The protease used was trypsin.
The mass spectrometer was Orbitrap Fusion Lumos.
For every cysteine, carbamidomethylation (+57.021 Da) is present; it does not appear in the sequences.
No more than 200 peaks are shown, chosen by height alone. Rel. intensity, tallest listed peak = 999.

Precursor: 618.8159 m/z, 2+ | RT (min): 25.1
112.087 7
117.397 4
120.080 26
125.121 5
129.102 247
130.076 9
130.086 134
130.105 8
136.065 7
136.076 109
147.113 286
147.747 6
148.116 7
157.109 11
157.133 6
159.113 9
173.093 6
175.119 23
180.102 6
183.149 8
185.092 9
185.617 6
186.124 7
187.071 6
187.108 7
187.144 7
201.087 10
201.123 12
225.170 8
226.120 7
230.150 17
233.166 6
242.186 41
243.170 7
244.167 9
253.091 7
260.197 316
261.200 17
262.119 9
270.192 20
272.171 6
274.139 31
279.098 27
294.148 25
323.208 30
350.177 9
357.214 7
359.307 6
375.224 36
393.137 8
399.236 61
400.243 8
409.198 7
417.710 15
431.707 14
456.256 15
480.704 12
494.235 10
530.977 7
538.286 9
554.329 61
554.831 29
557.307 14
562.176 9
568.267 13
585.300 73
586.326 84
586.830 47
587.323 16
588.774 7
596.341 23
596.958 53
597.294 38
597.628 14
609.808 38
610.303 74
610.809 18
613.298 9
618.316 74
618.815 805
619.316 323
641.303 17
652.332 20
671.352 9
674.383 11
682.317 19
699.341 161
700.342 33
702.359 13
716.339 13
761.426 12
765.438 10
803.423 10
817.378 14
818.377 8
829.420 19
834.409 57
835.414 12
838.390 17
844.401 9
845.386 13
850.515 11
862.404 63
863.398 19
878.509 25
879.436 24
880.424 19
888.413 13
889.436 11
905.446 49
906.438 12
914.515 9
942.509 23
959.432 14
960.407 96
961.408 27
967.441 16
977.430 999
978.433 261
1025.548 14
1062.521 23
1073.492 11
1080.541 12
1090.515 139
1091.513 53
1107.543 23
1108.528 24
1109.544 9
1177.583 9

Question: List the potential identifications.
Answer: RLEGENYDLK
Certainty: confident

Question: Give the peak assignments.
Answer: 112.087 Imm-R-NH3, 129.102 y1-H2O, 130.086 y1-NH3, 130.105 y1-H2O isotope, 136.076 Imm-Y, 147.113 y1, 148.116 y1 isotope, 187.071 int. EG, 242.186 y2-H2O, 243.170 y2-NH3, 260.197 y2, 261.200 y2 isotope, 270.192 b2, 279.098 int. YD, 350.177 b6²⁺, 357.214 y3-H2O, 375.224 y3, 399.236 b3, 400.243 b3 isotope, 431.707 b7²⁺, 456.256 b4, 480.704 b8-NH3²⁺, 538.286 y4, 557.307 a5, 568.267 b5-NH3, 585.300 b5, 609.808 precursor-H2O²⁺, 610.303 precursor-NH3²⁺, 610.809 precursor-NH3²⁺ isotope, 618.815 precursor²⁺, 619.316 precursor²⁺ isotope, 652.332 y5, 682.317 b6-NH3, 699.341 b6, 700.342 b6 isotope, 834.409 a7, 835.414 a7 isotope, 838.390 y7, 844.401 b7-H2O, 845.386 b7-NH3, 862.404 b7, 960.407 b8-NH3, 961.408 b8-NH3 isotope, 967.441 y8, 977.430 b8, 978.433 b8 isotope, 1062.521 a9, 1073.492 b9-NH3, 1090.515 b9, 1091.513 b9 isotope

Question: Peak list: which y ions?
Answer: y1, y2, y3, y4, y5, y7 and y8.

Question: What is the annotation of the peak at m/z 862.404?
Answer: m/z 862.404 is due to b7, that is, the first 7 residues (RLEGENY), charge 1+.

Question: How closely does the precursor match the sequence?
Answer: From the calculated m/z, 618.8146, an error of +2.1 ppm follows.